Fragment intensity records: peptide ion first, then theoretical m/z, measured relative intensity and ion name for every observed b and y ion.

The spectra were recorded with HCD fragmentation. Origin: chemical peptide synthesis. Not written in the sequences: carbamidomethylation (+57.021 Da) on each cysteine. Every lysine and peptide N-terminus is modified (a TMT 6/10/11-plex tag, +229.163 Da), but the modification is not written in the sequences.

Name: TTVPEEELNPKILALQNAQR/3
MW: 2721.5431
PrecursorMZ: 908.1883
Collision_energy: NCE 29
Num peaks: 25
175.119 22 y1
331.218 22 b1
432.266 33 b2
531.334 78 b3
729.400 11 y6
740.962 100 y11++
757.429 11 b5
797.983 22 y12++
800.437 22 y7
848.980 22 b11++
854.525 22 y13++
886.472 22 b6
905.522 22 b12++
913.521 33 y8
962.064 22 b13++
997.582 22 b14++
1015.515 33 b7
1026.605 22 y9
1096.615 89 y17++
1128.599 11 b8
1146.150 11 y18++
1196.673 11 y19++
1242.641 33 b9
1274.723 11 b19++
1480.916 33 y11

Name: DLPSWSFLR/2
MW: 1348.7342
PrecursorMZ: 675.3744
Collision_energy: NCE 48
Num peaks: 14
175.119 50 y1
288.203 6 y2
345.197 100 b1
435.271 4 y3
458.281 41 b2
522.303 4 y4
555.334 6 b3
642.366 22 b4
708.383 3 y5
795.415 3 y6
828.445 4 b5
892.468 8 y7
915.477 4 b6
1005.552 12 y8

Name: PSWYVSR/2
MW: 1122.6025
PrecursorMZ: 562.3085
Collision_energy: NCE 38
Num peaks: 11
175.119 100 y1
262.151 8 y2
361.219 5 y3
414.255 18 b2
524.283 8 y4
600.334 41 b3
710.362 6 y5
763.398 53 b4
797.394 9 y6
862.466 21 b5
949.498 19 b6

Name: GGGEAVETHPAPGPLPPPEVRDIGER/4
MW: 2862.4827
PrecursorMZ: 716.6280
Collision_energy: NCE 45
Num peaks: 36
175.119 44 y1
181.095 1 y3++
287.192 5 b1
344.213 4 b2
361.183 5 y3
389.875 2 y10+++
401.235 5 b3
422.226 3 y11+++
422.735 12 y7++
474.267 50 y4
511.279 4 y14+++
530.277 54 b4
534.270 6 b9++
535.783 7 y9++
582.796 2 b10++
584.309 26 y10++
589.294 9 y5
601.314 100 b5
618.315 4 b11++
632.836 53 y11++
689.378 5 y12++
695.352 6 b13++
700.383 62 b6
737.904 5 y13++
766.415 13 y14++
814.941 19 y15++
829.425 83 b7
844.464 4 y7
850.460 4 y16++
898.986 5 y17++
930.473 44 b8
1010.521 9 b19++
1067.532 5 b9
1070.559 5 y9
1167.612 10 y10
1264.664 12 y11

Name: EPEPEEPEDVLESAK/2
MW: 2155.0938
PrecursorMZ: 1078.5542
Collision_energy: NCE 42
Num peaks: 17
359.213 100 b1
376.276 40 y1
447.313 20 y2
456.266 16 b2
534.345 36 y3
585.308 32 b3
663.387 16 y4
682.361 2 b4
776.472 15 y5
811.404 8 b5
875.540 10 y6
940.446 9 b6
990.567 3 y7
1119.609 1 y8
1216.662 9 y9
1281.568 4 b9
1571.800 2 y12

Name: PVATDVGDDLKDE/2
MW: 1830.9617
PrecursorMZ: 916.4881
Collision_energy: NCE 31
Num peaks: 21
327.223 2 b1
426.291 45 b2
497.328 38 b3
598.376 17 b4
620.345 14 y3
713.403 78 b5
733.429 62 y4
785.448 37 b11++
812.472 21 b6
842.962 100 b12++
848.456 38 y5
869.493 5 b7
963.483 4 y6
984.520 26 b8
1020.505 23 y7
1099.547 29 b9
1119.573 37 y8
1212.631 3 b10
1234.600 8 y9
1335.648 12 y10
1406.685 10 y11

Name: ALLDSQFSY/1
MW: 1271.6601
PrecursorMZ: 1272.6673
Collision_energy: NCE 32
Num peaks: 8
301.207 30 b1
414.291 47 b2
527.375 31 b3
642.402 100 b4
729.434 25 b5
857.493 42 b6
1004.561 22 b7
1091.593 11 b8

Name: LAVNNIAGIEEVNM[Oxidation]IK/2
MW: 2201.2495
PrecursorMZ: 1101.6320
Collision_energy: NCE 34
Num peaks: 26
343.254 72 b1
376.276 97 y1
414.291 100 b2
489.360 34 y2
513.360 81 b3
627.403 44 b4
636.395 12 y3
741.446 84 b5
750.438 22 y4
849.507 10 y5
854.530 75 b6
925.567 51 b7
978.549 12 y6
982.588 29 b8
1095.672 28 b9
1107.592 13 y7
1220.676 3 y8
1224.715 13 b10
1277.697 12 y9
1348.734 16 y10
1353.758 11 b11
1452.826 6 b12
1461.818 3 y11
1566.869 5 b13
1575.861 2 y12
1689.904 2 y13

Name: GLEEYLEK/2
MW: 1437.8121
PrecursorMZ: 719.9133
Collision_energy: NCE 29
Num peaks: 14
287.192 22 b1
376.276 100 y1
400.276 45 b2
505.318 49 y2
529.318 59 b3
618.402 44 y3
658.361 77 b4
781.466 66 y4
821.424 41 b5
910.508 60 y5
934.508 35 b6
1039.551 39 y6
1063.551 63 b7
1152.635 15 y7

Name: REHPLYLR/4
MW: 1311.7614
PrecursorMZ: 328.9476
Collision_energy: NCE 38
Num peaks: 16
175.119 94 y1
193.639 46 b1++
218.129 6 b3+++
258.161 78 b2++
282.679 3 y4++
288.203 46 y2
326.690 100 b3++
331.205 2 y5++
375.216 15 b4++
386.271 16 b1
431.758 3 b5++
451.266 79 y3
515.314 38 b2
564.350 47 y4
652.373 5 b3
661.403 4 y5

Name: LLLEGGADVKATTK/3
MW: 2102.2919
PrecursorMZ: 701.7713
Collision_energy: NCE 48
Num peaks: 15
343.254 100 b1
376.276 20 y1
456.338 55 b2
477.323 13 y2
503.837 2 y5++
553.371 6 y6++
569.422 18 b3
578.371 10 y3
649.408 15 y4
698.465 11 b4
755.486 5 b5
812.508 5 b6
883.545 2 b7
998.572 10 b8
1097.640 2 b9